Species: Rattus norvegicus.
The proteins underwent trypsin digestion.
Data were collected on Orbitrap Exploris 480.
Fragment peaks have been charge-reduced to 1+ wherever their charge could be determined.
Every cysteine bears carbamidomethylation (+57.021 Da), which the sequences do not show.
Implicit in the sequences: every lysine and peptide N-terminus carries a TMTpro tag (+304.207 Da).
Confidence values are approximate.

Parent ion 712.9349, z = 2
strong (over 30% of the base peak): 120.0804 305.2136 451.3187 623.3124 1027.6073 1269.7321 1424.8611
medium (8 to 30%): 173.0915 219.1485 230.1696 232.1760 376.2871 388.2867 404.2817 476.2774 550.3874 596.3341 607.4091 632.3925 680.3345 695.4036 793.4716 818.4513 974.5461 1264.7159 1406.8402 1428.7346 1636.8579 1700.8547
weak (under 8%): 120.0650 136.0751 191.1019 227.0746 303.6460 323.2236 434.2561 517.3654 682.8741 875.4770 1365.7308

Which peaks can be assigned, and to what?
305.21: intact tag; 376.29: a1; 404.28: b1; 451.32: y1; 550.39: y2; 607.41: y3; 632.39: b3; 793.47: y5; 818.45: b5; 875.48: b6; 974.55: b7; 1424.86: p

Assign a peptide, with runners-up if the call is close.
1. VDIADGVK: highly likely, 95%

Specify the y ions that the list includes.
y1, y2, y3 and y5.

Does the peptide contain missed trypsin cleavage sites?
None.